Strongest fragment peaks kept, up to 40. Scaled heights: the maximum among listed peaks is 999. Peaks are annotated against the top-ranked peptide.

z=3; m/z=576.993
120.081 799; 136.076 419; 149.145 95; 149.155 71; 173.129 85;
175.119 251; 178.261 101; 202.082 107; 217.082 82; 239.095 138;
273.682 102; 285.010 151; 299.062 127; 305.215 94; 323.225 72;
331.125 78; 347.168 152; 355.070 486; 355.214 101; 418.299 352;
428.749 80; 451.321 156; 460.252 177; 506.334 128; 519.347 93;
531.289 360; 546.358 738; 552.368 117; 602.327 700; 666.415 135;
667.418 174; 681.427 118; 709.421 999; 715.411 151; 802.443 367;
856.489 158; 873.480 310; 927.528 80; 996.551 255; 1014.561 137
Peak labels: 120.081 F immonium, 136.076 Y immonium, 175.119 y1+, 305.215 cleaved tag, 347.168 y3+, 418.299 b1+, 460.252 y4+, 531.289 y5+, 546.358 b2+, 602.327 y6+, 681.427 a3+, 709.421 b3+, 715.411 y7+, 802.443 y8+, 856.489 b4+, 873.480 y9+, 927.528 b5+, 996.551 b6-H2O+, 1014.561 b6+
Shortlist:
- [TMTpro]-IQYFASIAAIGDR [99%]
Molecular formula: C73[13C]7H126N18[15N]2O22; Monoisotopic mass: 1727.9531 Da; Share of listed intensity explained: 71%; Backbone bonds with an ion: 11 of 12; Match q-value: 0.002; Species: Mus musculus; Peptide ends: one end was not made by the enzyme

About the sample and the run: Sampled organism(s): Mus musculus. Experimental condition: material: heart. Protein digestion was performed with trypsin. MS2 spectra: HCD, acquired on Orbitrap Fusion Lumos.